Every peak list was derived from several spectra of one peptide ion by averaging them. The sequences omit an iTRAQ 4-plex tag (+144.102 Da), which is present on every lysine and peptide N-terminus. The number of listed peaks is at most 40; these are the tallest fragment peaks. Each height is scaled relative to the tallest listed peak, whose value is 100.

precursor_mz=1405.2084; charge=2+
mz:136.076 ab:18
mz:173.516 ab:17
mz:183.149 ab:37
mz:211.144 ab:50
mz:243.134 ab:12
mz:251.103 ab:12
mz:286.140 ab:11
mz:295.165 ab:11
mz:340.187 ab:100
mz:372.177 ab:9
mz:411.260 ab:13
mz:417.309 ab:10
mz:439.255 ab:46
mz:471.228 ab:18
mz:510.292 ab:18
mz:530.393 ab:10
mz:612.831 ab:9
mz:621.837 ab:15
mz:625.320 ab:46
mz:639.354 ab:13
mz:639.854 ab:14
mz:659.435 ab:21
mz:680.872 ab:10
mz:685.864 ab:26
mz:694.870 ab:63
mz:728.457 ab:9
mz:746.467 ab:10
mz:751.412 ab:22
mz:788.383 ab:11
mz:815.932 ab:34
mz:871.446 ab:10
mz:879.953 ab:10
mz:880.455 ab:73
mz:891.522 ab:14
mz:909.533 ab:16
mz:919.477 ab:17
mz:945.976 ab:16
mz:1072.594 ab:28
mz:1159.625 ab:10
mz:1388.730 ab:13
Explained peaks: y2 +YL = 295.165, y8 = 919.477, b1 +K = 417.309, b2 +I = 530.393, b3 +E = 659.435, b4 +S = 746.467, b5 +Y = 909.533, b6 +Y = 1072.594, b7 +S = 1159.625, b9 +TQ = 1388.730, b10++ +I = 751.412, b11++ +E = 815.932, b12++ +E = 880.455, b13++ +M = 945.976, b4-H2O = 728.457, b5-H2O = 891.522, b12-H2O++ = 871.446, int. VAD = 286.140, int. PLE = 340.187, int. IEE = 372.177, int. PLEV = 439.255, int. EMPL = 471.228, int. PLEVA = 510.292, int. PLEVAD = 625.320, Imm-Y = 136.076
Suggested sequence: KIESYYSTQIEEMPLEVADYL (prob. 0.99)
Molecular formula: C122[13C]6H197N25[15N]2O41S; Residues whose order the peaks leave open: T8-Q9, P14-D19, Y20-L21

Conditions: Origin (species): Plasmodium falciparum. Fragmentation: HCD.